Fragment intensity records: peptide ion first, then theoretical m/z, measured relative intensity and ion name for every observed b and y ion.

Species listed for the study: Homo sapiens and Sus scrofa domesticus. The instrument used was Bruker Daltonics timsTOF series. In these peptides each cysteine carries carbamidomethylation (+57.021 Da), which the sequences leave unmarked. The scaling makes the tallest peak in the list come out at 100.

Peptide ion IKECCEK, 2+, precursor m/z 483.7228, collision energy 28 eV
- 242.186,40 = b2
- 276.155,80 = y2
- 371.229,38 = b3
- 436.186,43 = y3
- 596.217,29 = y4
- 691.290,54 = b5
- 725.259,100 = y5
- 820.333,7 = b6
- 853.354,40 = y6

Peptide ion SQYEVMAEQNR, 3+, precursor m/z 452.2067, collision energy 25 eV
- 216.098,30 = b2
- 289.162,26 = y2
- 379.161,27 = b3
- 417.220,46 = y3
- 508.204,29 = b4
- 546.263,95 = y4
- 607.272,52 = b5
- 617.300,100 = y5
- 738.313,15 = b6
- 748.341,16 = y6
- 809.350,20 = b7
- 847.409,17 = y7

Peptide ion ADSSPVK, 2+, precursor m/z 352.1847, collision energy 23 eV
- 246.181,14 = y2
- 343.234,53 = y3
- 430.266,88 = y4
- 458.188,8 = b5
- 517.298,73 = y5
- 632.325,100 = y6

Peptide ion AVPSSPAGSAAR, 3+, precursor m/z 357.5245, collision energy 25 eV
- 355.198,34 = b4
- 442.230,47 = b5
- 461.247,100 = y5
- 532.284,31 = y6
- 610.320,30 = b7
- 629.337,45 = y7
- 716.369,24 = y8

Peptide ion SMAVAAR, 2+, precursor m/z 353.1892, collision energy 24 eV
- 290.117,10 = b3
- 317.193,45 = y3
- 416.262,51 = y4
- 487.299,100 = y5
- 618.339,14 = y6

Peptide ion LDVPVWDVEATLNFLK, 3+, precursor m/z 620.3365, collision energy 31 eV
- 425.239,100 = b4
- 524.308,83 = b5
- 634.392,35 = y5
- 710.387,80 = b6
- 735.440,55 = y6
- 806.477,83 = y7
- 825.414,82 = b7
- 924.483,21 = b8
- 935.520,29 = y8
- 1124.562,47 = b10

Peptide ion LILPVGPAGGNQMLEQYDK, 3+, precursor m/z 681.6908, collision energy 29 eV
- 340.259,68 = b3
- 425.203,11 = y3
- 437.312,57 = b4
- 527.747,100 = y8²⁺
- 536.381,59 = b5
- 553.262,11 = y4
- 593.402,75 = b6
- 641.790,78 = y11²⁺
- 682.304,43 = y5
- 690.455,77 = b7
- 725.835,80 = y13²⁺
- 754.346,43 = y14²⁺
- 795.388,45 = y6
- 803.880,62 = y15²⁺
- 852.406,62 = y16²⁺
- 908.949,75 = y17²⁺
- 926.429,66 = y7
- 989.578,82 = b11

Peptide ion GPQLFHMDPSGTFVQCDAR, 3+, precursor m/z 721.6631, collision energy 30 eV
- 361.183,34 = y3
- 396.224,43 = b4
- 448.208,45 = y7²⁺
- 463.713,37 = b8²⁺
- 521.214,69 = y4
- 527.243,30 = y9²⁺
- 543.293,30 = b5
- 584.266,46 = b11²⁺
- 619.285,32 = y11²⁺
- 634.790,100 = b12²⁺
- 649.272,78 = y5
- 680.352,12 = b6
- 708.324,36 = b13²⁺
- 748.341,41 = y6
- 757.858,32 = b14²⁺
- 810.848,56 = y14²⁺
- 811.392,34 = b7
- 884.383,49 = y15²⁺
- 895.409,37 = y7
- 926.419,37 = b8
- 996.457,26 = y8
- 1053.480,23 = y9
- 1110.504,22 = b10
- 1140.510,36 = y10
- 1167.525,33 = b11
- 1268.573,11 = b12
- 1415.641,22 = b13

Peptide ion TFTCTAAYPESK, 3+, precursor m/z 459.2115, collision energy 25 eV
- 234.145,40 = y2
- 383.193,48 = y7²⁺
- 460.240,100 = y4
- 510.202,10 = b4
- 513.732,69 = y9²⁺
- 623.304,69 = y5
- 682.286,37 = b6
- 694.341,66 = y6
- 765.378,16 = y7
- 866.425,31 = y8

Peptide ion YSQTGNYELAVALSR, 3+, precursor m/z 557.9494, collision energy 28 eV
- 375.235,88 = y3
- 446.272,73 = y4
- 480.209,87 = b4
- 537.230,56 = b5
- 545.341,100 = y5
- 616.378,75 = y6
- 651.273,74 = b6
- 729.462,92 = y7
- 814.337,68 = b7
- 858.504,88 = y8
- 943.379,59 = b8
- 1021.568,46 = y9
- 1056.463,78 = b9
- 1127.500,27 = b10
- 1293.680,27 = y12

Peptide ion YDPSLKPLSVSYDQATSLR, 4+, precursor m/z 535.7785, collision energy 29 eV
- 279.098,19 = b2
- 288.203,46 = y2
- 375.235,43 = y3
- 476.283,100 = y4
- 547.320,50 = y5
- 594.319,25 = b11²⁺
- 675.378,13 = y6
- 733.364,23 = b13²⁺
- 790.405,33 = y7
- 953.469,31 = y8
- 1100.599,37 = b10